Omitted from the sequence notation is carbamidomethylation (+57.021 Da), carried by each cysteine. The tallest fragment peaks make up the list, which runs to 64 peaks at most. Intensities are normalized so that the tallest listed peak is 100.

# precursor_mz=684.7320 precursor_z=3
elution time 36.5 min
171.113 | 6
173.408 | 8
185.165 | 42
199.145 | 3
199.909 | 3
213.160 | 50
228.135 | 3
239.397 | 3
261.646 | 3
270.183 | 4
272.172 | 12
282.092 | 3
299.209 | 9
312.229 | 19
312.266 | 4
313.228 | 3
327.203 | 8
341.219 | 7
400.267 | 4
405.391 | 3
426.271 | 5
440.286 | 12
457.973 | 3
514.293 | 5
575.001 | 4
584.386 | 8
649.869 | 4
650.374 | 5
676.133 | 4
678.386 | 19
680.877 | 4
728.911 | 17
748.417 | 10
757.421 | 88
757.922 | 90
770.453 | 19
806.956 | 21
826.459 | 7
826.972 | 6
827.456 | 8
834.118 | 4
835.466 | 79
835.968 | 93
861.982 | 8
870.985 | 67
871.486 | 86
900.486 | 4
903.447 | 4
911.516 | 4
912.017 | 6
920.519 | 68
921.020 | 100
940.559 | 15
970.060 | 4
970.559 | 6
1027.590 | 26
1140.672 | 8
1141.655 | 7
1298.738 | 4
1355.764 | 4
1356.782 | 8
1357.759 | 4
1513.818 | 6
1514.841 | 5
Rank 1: IVVAGVGTGGTISGIGEALKPR
Probability: 0.99
PTMs: none
Formula: C90H158N26O28
Calculated monoisotopic mass: 2051.1739 Da
Error: +0.1 ppm
Intensity explained: 89%
Bond coverage: 16 of 21
Protein: Cysteine synthase (cysK1, A0A0D8FRU4)
Residues: 172-193
Taxon: Ferrimicrobium acidiphilum
Measured neutral mass: 2051.174 Da
Residues the ladder does not order: G10-T11, G14-I15, G16-E17, A18-L19, P21-R22
Identified fragments: internal VA 171.113, a2+ 185.165, internal VV 199.145, b2+ 213.160, internal VAG 228.135, internal VVA 270.183, y2+ 272.172, b3+ 312.229, internal VVAG 327.203, y3+ 400.267, b5+ 440.286, y5+ 584.386, y13++ 649.869, y13++ isotope 650.374, y14++ 678.386, y15++ 728.911, y16-H2O++ 748.417, y16++ 757.421, y16++ isotope 757.922, y7+ 770.453, y17++ 806.956, y18-H2O++ 826.459, y18++ 835.466, y18++ isotope 835.968, y19-H2O++ 861.982, y19++ 870.985, y19++ isotope 871.486, y20-H2O++ 911.516, y20-H2O++ isotope 912.017, y20++ 920.519, y20++ isotope 921.020, y9+ 940.559, y21++ 970.060, y21++ isotope 970.559, y10+ 1027.590, y11+ 1140.672, y13+ 1298.738, y14+ 1355.764

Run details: Sample origin: Ferrimicrobium acidiphilum DSM 19497. Enzyme: trypsin. Mass spectrometer Orbitrap Fusion, fragmentation HCD.